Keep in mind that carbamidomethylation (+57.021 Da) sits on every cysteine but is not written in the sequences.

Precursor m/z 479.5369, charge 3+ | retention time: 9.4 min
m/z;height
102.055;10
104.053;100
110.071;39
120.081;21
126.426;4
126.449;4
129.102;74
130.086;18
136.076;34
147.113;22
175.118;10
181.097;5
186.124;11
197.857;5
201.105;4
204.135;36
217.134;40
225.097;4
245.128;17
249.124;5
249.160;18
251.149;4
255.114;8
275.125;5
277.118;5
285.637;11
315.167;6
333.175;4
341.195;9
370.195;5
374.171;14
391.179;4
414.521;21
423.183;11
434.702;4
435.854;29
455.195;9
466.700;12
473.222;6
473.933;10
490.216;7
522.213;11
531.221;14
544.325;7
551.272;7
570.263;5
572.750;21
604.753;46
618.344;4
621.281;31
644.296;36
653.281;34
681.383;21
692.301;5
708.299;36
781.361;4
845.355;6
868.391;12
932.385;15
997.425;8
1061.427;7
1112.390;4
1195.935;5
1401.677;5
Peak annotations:
  147.113 y1 +K
  204.135 y2 +G
  333.175 y3 +E
  708.299 y7
  845.355 y8 +H
  423.183 y8^2
  932.385 y9 +S
  466.700 y9^2
  1061.427 y10 +E
  531.221 y10^2
  604.753 y11^2 +F
  653.281 y12^2 +P
  435.854 y12^3
  129.102 y1-18
  130.086 y1-17
  186.124 y2-18
  315.167 y3-18
  644.296 y7-64
  781.361 y8-64
  868.391 y9-64
  434.702 y9-64^2
  522.213 y10-18^2
  621.281 y12-64^2
  201.105 a2
  217.134 PF-28 internal
  225.097 SH internal
  245.128 PF internal
  249.124 FE-28 internal
  277.118 FE internal
  374.171 PFE internal
  102.055 immonium E
  104.053 immonium M
  110.071 immonium H
  120.081 immonium F
Sequence: MPFESHGNGM(+15.99)EGK, 0.99
Modifications: oxidation on M10; Molecular formula: C59H89N17O21S2; Mass error: +2.0 ppm; Explained intensity: 73%; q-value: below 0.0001; Organism: Sordaria macrospora

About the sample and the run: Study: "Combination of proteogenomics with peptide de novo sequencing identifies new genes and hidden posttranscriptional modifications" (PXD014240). The sample was taken from Sordaria macrospora. Conditions of this sample: strain: R19027 (wild type); genotype: wild type; genome: PRJNA391581; material: mycelium; time: 7 days; medium: BMM liquid medium; method: trypsin digestion, pH 8. The protease used was trypsin.